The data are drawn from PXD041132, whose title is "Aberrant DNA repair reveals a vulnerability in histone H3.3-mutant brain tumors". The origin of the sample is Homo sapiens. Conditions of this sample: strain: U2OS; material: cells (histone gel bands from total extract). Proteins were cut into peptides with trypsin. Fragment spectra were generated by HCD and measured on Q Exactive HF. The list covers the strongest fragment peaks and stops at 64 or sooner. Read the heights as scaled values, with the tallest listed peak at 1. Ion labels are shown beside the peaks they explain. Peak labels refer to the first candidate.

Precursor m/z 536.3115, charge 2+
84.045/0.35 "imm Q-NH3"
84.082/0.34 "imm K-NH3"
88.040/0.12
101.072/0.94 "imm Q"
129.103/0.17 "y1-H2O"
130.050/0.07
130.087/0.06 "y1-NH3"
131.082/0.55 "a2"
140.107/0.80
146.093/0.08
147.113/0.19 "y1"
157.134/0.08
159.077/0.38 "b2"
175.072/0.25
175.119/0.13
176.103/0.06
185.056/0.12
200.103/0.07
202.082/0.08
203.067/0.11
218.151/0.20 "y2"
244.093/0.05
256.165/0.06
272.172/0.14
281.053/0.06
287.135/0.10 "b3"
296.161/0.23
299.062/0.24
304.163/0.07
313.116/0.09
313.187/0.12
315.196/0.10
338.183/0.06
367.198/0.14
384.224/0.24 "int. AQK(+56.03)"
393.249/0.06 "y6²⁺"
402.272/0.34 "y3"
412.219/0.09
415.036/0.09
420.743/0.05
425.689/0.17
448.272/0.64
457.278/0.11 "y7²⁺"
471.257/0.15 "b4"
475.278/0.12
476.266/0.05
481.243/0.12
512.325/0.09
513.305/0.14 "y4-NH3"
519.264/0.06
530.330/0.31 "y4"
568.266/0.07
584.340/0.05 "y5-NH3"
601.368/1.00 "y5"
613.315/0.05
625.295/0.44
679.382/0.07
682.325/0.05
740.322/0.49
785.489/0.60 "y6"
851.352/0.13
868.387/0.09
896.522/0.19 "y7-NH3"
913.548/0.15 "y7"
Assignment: SAQK(+56.03)AQK(+56.03)AK, 90%
Modifications: propionylation on K4 and propionylation on K7 | Precursor mass error: +0.0 ppm | Neutral mass: 1070.608 Da | Order taken from the database: S1-A2